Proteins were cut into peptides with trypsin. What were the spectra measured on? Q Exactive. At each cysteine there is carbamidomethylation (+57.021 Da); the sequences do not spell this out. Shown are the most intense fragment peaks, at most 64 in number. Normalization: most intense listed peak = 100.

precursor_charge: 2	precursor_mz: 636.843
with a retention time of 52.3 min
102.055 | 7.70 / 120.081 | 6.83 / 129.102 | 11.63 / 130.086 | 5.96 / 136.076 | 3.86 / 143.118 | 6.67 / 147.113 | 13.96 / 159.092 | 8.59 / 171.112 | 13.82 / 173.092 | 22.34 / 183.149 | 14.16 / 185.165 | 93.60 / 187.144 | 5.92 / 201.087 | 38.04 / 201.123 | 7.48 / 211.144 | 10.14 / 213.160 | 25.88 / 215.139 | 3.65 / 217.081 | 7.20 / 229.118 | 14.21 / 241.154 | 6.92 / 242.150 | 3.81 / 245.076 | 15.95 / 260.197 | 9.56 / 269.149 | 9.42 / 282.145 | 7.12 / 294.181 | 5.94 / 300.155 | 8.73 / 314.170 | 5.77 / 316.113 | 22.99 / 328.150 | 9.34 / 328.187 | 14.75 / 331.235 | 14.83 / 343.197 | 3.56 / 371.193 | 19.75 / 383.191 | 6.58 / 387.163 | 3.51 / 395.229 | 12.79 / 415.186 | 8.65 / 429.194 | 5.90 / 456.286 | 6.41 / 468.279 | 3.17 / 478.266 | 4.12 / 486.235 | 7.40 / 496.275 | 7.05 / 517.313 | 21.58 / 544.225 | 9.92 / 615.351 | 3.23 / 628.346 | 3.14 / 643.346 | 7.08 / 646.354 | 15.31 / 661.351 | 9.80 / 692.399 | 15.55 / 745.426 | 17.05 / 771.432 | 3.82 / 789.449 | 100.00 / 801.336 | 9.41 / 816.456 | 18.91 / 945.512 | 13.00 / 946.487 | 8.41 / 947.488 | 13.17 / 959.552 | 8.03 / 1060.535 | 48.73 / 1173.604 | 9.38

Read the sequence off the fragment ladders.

The 2+ precursor ion, m/z 636.843, has neutral mass 1271.671 Da.

From a start of water plus a proton (19.018), the y ions read from the C-terminal end:
y1 147.113: +128.095 = K
y2 260.197: +113.084 = L/I
y3 331.235: +71.038 = A
y4 517.313: +186.078 = W
y5 646.354: +129.041 = E
y6 745.426: +99.072 = V
y7 816.456: +71.030 = A
y8 945.512: +129.056 = E
y9 1060.535: +115.023 = D
y10 1173.604: +113.069 = L/I
From: last y ion; to: whole peptide (MH+); difference: 99.07 = V

b fragments, read from the N-terminus, starting with one proton (1.007):
b2 213.160: +212.153 = a mass that would fit L/I + V
b3 328.187: +115.027 = D

Matched to VLDEAVEWALK, 1271.676 Da calc. The mass differences alone cannot distinguish L from I.

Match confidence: confident, 99%
Peak annotations:
  185.165 a2
  1060.535 y9
  213.160 b2
  316.113 int DEA
  517.313 y4
  816.456 y7
  745.426 y6
  646.354 y5
  331.235 y3
  328.187 b3
  147.113 y1
  945.512 y8
  129.102 y1-H2O
  260.197 y2
  1173.604 y10
  300.155 int EAV
  415.186 int DEAV
  159.092 Imm-W
  102.055 Imm-E
  486.235 int AVEW
  282.145 int EAV-H2O
  130.086 y1-NH3
  628.346 y5-H2O